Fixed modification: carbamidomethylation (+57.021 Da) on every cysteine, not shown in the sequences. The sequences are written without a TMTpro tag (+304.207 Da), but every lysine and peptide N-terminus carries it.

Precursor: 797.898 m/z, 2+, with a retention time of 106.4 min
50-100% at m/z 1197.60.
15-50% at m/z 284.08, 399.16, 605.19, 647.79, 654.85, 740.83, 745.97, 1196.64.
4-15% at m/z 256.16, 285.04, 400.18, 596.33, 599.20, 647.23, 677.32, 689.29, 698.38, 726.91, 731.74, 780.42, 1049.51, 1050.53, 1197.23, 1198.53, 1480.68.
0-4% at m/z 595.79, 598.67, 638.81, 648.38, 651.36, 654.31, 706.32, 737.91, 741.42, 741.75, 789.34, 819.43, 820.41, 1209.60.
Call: CLGALDDFPWP - 90%
Mods: only the fixed ones; Matched intensity: 21%; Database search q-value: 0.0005; Observed mass: 1593.781 Da; Stretches of unproven order: C1-A4, P9-P11
Ion assignments:
- 1196.64: b8
- 399.16: y3
- 284.08: y2-H2O
- 689.29: b4-NH3
- 1049.51: b7
- 706.32: b4
- 819.43: b5

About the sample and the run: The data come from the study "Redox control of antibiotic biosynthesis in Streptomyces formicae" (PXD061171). Origin (species): Streptomyces formicae. Proteolytic enzyme: trypsin. Instrument = Orbitrap Eclipse; fragmentation = CID. Fragment tolerance: 0.5 m/z.